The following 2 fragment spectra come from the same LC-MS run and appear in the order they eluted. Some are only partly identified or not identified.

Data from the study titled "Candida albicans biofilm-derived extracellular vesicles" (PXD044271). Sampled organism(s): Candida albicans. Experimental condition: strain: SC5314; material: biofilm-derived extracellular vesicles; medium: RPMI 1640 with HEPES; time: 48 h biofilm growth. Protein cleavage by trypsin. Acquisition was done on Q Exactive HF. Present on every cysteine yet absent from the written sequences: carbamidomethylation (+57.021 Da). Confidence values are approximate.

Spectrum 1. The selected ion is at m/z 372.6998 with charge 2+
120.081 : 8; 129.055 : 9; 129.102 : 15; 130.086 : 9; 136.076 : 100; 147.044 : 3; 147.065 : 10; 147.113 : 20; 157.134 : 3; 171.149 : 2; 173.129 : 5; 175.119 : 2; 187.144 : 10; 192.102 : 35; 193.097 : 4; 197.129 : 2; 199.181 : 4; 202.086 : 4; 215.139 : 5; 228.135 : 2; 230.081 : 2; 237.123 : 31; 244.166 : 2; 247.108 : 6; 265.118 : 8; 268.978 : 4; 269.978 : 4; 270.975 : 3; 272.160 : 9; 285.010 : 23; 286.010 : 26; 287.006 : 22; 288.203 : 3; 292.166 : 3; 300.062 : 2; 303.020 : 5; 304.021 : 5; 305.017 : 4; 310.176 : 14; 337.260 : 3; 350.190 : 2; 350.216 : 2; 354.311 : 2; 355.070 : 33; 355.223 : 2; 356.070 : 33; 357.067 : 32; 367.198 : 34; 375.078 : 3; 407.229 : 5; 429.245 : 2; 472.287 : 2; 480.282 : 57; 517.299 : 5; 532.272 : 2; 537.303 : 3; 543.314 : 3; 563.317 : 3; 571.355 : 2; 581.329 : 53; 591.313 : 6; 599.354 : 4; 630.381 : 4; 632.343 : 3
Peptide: unidentified

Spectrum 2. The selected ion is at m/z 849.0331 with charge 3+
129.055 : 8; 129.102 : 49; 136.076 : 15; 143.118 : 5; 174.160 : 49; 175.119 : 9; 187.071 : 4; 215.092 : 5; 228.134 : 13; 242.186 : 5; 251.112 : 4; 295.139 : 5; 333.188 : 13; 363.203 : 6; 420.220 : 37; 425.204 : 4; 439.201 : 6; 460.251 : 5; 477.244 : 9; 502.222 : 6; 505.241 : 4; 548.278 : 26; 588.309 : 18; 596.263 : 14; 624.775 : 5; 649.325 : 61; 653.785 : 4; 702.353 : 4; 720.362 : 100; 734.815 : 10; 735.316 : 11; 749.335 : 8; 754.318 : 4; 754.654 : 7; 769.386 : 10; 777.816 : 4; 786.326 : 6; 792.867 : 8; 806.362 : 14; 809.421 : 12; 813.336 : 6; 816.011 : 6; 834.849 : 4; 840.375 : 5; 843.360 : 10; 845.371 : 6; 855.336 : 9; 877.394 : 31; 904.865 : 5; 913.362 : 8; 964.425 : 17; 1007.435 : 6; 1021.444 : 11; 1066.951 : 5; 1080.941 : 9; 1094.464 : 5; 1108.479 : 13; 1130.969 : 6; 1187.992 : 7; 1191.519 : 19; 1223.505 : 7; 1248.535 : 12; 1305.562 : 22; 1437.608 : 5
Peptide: unidentified